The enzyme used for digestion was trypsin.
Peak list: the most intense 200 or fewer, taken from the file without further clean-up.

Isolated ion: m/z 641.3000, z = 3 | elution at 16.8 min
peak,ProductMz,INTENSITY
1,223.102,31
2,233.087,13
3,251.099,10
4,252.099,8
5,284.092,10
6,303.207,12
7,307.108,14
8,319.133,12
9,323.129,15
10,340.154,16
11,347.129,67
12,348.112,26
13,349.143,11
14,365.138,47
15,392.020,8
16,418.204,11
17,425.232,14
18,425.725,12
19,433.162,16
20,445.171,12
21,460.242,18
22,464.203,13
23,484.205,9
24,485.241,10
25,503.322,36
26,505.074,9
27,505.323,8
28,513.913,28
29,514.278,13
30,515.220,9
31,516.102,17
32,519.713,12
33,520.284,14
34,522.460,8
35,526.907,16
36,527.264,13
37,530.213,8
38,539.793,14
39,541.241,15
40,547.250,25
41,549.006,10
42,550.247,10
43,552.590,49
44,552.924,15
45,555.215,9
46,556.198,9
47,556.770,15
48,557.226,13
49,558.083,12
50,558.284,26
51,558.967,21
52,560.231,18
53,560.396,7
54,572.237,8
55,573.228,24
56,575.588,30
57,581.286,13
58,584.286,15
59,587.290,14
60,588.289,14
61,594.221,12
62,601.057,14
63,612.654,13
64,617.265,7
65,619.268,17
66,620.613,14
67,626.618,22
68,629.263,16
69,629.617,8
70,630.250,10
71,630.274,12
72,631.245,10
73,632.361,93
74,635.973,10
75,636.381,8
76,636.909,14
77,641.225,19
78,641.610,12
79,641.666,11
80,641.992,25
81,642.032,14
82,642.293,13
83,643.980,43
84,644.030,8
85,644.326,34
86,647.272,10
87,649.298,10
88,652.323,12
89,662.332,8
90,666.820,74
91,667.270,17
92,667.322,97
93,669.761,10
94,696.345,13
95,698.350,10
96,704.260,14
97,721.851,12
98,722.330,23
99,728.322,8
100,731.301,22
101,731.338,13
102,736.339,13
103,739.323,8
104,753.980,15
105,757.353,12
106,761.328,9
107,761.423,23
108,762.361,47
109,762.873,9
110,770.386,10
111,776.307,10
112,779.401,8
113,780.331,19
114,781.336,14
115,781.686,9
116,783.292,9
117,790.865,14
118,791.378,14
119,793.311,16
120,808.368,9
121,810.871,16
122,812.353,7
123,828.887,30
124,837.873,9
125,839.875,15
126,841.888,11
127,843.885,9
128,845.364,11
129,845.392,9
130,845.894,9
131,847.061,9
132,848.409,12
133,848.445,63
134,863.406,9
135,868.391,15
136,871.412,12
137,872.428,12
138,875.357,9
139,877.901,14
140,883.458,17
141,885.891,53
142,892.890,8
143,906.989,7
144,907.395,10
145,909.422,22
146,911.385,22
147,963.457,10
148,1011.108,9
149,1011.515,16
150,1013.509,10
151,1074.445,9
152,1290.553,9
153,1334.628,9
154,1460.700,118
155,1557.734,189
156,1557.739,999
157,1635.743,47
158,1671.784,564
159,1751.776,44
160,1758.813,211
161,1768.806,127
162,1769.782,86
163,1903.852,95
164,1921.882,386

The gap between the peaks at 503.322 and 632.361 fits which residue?
gap=129.039; residue=glutamate (E); residue mass=129.043

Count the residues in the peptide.
The peptide has 16 residues.

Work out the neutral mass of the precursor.
It is 1920.878 Da, since (m/z − 1.00728) × 3 gives that value.

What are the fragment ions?
303.207 = y2 +KR, 503.322 = y4 +TV, 632.361 = y5 +E, 761.423 = y6 +E, 848.445 = y7 +S, 1011.515 = y8 +Y, 556.770 = y9²⁺ +T, 666.820 = y11²⁺ +GY, 1460.700 = y12 +Q, 1557.739 = y13 +P, 1671.784 = y14 +N, 1758.813 = y15 +S, 251.099 = b2 +YS, 365.138 = b3 +N, 647.272 = b6 +PQG, 911.385 = b8 +YT, 1074.445 = b9 +Y, 721.851 = y12-H2O²⁺, 722.330 = y12-NH3²⁺, 871.412 = y15-NH3²⁺, 233.087 = b2-H2O, 347.129 = b3-H2O, 348.112 = b3-NH3, 445.171 = b4-NH3, 572.237 = b5-H2O, 573.228 = b5-NH3, 629.263 = b6-H2O, 630.250 = b6-NH3, 793.311 = b7-NH3, 223.102 = a2, 1921.882 = parent, 547.250 = internal PQGYT, 667.322 = y11²⁺+i

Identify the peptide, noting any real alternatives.
YSNPQGYTYSEETVKR (prob. 99%)

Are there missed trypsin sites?
Missed after K15; count 1.